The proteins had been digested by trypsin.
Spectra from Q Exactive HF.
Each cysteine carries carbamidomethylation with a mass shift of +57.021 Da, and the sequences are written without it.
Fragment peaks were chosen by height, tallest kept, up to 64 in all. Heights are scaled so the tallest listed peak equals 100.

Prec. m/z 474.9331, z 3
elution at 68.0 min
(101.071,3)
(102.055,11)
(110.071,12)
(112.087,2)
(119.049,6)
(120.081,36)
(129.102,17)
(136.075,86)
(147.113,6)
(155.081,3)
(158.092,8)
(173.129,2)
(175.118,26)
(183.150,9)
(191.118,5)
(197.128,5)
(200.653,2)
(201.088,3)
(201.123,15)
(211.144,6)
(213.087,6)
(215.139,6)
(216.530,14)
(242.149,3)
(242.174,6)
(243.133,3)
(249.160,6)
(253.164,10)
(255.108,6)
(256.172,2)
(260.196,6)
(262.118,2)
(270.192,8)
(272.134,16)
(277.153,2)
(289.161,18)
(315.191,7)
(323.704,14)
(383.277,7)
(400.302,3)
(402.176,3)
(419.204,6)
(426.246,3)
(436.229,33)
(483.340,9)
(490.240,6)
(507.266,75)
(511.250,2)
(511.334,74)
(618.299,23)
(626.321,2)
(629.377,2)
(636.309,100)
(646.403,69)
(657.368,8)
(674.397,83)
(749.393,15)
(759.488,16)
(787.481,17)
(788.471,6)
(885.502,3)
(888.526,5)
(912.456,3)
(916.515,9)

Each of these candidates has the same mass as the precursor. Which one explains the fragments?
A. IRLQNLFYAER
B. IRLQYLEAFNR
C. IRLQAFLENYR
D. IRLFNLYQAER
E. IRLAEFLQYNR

B
Matched b and y ions by option: 6 for A, 14 for B, 6 for C, 3 for D and 4 for E.

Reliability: 99%
What each peak is: y(1) = 175.118, y(2) = 289.161, y(3) = 436.229, y(4) = 507.266, y(5) = 636.309, y(6) = 749.393, y(7) = 912.456, b(2) = 270.192, b(3) = 383.277, b(4) = 511.334, b(4)(2+) = 256.172, b(5) = 674.397, b(6) = 787.481, b(7) = 916.515, y(1)-NH3 = 158.092, y(2)-NH3 = 272.134, y(3)-NH3 = 419.204, y(4)-NH3 = 490.240, y(5)-H2O = 618.299, b(2)-NH3 = 253.164, b(5)-NH3 = 657.368, a(4) = 483.340, a(5) = 646.403, a(6) = 759.488, a(7) = 888.526, internal EA = 201.088, internal LE-CO = 215.139, internal LQ = 242.149, internal LE = 243.133, internal YL-CO = 249.160, internal FN = 262.118, internal YL = 277.153, imm(Q) = 101.071, imm(E) = 102.055, imm(R-NH3) = 112.087, imm(F) = 120.081, imm(Y) = 136.075